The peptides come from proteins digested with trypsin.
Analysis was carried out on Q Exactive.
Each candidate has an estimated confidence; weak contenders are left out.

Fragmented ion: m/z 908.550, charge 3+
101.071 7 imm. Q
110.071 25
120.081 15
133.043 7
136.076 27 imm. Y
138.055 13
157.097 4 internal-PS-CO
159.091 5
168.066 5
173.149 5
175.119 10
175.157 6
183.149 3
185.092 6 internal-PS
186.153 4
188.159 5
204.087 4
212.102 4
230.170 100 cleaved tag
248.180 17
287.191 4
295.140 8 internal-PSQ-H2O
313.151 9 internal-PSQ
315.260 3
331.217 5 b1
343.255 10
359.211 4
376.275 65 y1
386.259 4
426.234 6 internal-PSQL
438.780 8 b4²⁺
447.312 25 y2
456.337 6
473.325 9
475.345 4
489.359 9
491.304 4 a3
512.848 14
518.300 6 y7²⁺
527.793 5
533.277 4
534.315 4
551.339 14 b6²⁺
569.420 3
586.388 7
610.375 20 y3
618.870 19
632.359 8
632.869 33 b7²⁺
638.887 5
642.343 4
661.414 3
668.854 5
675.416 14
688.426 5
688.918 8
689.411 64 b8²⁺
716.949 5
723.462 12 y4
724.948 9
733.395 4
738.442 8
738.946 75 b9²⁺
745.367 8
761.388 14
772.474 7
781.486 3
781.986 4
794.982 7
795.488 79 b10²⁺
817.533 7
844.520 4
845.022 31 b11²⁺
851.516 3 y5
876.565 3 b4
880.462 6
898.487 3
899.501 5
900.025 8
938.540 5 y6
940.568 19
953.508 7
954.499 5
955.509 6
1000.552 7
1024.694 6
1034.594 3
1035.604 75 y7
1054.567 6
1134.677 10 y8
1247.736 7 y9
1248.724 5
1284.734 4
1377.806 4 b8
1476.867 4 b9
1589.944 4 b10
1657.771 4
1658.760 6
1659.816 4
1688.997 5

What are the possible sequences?
(+229.16)-TTSK(+229.16)PQYLVLVPSQLYAK(+229.16) (confidence 0.99)

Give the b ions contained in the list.
b1, b4, b6, b7, b8, b9, b10 and b11.